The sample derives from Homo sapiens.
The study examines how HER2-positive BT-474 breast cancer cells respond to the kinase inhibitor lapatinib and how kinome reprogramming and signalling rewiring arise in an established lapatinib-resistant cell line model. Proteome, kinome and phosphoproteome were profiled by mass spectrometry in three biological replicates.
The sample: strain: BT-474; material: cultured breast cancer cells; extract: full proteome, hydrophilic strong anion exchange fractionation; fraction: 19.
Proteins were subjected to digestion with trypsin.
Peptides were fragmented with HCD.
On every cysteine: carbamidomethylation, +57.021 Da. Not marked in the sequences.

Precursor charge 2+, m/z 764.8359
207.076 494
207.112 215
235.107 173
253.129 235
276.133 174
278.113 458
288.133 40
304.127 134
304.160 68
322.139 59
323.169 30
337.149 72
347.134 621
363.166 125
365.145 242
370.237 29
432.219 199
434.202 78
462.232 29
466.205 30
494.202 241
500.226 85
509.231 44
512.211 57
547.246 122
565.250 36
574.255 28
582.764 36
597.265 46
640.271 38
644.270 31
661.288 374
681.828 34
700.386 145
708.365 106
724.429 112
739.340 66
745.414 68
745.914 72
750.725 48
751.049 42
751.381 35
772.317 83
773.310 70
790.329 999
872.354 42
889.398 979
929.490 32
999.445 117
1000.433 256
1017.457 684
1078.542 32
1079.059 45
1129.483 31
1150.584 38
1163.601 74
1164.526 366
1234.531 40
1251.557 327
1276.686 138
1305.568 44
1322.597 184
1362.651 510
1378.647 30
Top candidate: (+43.01)-YASFQVENDQER [0.99]
Modifications: carbamylation on the N-terminus
Explained intensity: 78%
Bond coverage: 10 of 11
Source protein: Protein transport protein Sec24C (SEC24C, P53992)
Species: Homo sapiens
Measured neutral mass: 1527.657 Da
Ions assigned:
207.076 494 b1
207.112 215 SF-28 internal
235.107 173 SF internal
253.129 235 unknown
276.133 174 FQ internal
278.113 458 b2
288.133 40 unknown
304.127 134 unknown
304.160 68 y2
322.139 59 unknown
323.169 30 unknown
337.149 72 a3
347.134 621 b3-18
363.166 125 SFQ internal
365.145 242 b3
370.237 29 unknown
432.219 199 y3
434.202 78 ASFQ internal
462.232 29 SFQV internal
466.205 30 unknown
494.202 241 b4-18
500.226 85 y8-18^2+
509.231 44 y8^2+
512.211 57 b4
547.246 122 y4
565.250 36 unknown
574.255 28 y9-17^2+
582.764 36 y9^2+
597.265 46 unknown
640.271 38 b5
644.270 31 unknown
661.288 374 y5
681.828 34 unknown
700.386 145 unknown
708.365 106 unknown
724.429 112 unknown
739.340 66 b6
745.414 68 unknown
745.914 72 unknown
750.725 48 unknown
751.049 42 unknown
751.381 35 unknown
772.317 83 y6-18
773.310 70 y6-17
790.329 999 y6
872.354 42 unknown
889.398 979 y7
929.490 32 unknown
999.445 117 y8-18
1000.433 256 y8-17
1017.457 684 y8
1078.542 32 unknown
1079.059 45 unknown
1129.483 31 unknown
1150.584 38 unknown
1163.601 74 unknown
1164.526 366 y9
1234.531 40 y10-17
1251.557 327 y10
1276.686 138 unknown
1305.568 44 y11-17
1322.597 184 y11
1362.651 510 unknown
1378.647 30 unknown